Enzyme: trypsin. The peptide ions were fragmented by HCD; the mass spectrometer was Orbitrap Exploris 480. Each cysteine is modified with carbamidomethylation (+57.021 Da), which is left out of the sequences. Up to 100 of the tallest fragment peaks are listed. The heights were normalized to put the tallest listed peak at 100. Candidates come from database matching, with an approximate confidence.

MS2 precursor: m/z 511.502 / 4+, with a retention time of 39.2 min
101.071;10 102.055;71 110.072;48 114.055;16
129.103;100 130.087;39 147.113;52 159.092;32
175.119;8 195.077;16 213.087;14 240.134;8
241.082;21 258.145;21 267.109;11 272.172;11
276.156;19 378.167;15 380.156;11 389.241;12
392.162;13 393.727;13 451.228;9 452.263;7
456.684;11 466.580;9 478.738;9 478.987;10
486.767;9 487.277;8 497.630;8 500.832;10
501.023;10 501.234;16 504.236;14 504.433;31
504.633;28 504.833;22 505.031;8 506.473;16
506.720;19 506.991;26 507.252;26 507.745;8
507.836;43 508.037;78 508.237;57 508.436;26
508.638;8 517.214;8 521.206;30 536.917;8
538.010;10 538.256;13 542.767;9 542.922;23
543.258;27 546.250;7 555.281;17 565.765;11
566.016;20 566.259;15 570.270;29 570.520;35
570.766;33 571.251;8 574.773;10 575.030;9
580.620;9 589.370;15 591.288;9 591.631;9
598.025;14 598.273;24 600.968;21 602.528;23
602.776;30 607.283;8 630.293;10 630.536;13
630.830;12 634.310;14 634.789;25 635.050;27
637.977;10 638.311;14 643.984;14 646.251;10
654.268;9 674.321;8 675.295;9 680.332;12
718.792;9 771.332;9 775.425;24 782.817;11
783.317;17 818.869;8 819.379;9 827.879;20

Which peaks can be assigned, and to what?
{"147.11": "y1", "276.16": "y2", "389.24": "y3", "775.43": "y7", "452.26": "y8^2", "630.83": "y11^2", "466.58": "y12^3", "555.28": "y14^3", "600.97": "y15^3", "643.98": "y16^3", "114.06": "b1", "380.16": "b3", "517.21": "b4", "646.25": "b5", "783.32": "b6", "392.16": "b6^2", "456.68": "b7^2", "521.21": "b8^2", "634.79": "b10^2", "771.33": "b13^2", "827.88": "b14^2", "129.10": "y1-18", "130.09": "y1-17", "258.15": "y2-18", "818.87": "b14-18^2", "506.99": "precursor-18^4", "102.06": "E immonium", "110.07": "H immonium"}

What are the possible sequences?
(ac)-AEHHEHEEVKGESLLEK (99%)